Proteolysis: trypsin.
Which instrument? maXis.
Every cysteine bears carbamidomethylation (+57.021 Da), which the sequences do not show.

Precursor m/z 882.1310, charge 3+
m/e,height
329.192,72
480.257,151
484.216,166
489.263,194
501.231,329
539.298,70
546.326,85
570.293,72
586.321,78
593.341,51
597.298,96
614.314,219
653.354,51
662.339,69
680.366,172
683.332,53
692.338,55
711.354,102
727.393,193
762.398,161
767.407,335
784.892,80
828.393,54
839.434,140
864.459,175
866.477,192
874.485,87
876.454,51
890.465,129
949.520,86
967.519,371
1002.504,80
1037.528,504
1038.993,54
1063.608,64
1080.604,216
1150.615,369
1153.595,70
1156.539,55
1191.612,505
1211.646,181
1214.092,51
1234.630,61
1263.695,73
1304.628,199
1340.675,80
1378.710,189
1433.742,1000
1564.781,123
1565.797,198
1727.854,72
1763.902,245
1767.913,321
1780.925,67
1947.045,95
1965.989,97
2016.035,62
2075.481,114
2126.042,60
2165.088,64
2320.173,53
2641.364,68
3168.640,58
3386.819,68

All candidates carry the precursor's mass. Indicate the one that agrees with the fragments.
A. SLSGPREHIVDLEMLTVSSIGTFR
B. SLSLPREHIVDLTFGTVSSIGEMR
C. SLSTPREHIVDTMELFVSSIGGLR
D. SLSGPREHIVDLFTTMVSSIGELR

Choice A (SLSGPREHIVDLEMLTVSSIGTFR). Per candidate, the matched b and y ions number 17 for A, 1 for B, 0 for C and 7 for D.

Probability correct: 0.99
Assigned peaks:
y4+ 480.257
b9++ 489.263
y5+ 593.341
y12-NH3++ 662.339
y6+ 680.366
y13++ 727.393
y7+ 767.407
y14++ 784.892
b15++ 839.434
y8+ 866.477
prec-NH3+++ 876.454
y9-H2O+ 949.520
y9+ 967.519
y10+ 1080.604
y20++ 1150.615
b22-NH3++ 1153.595
b11+ 1191.612
y11+ 1211.646
y12+ 1340.675
b13+ 1433.742
b14+ 1564.781
b14+ M+1 1565.797
y16-NH3+ 1763.902
Further peaks fit a co-eluting peptide: SNALDIIFQTDLTGQK (2+), giving b5+ 501.231, y5+ 546.326, b6+ 614.314, y7+ 762.398, y9+ 1037.528, y11+ 1263.695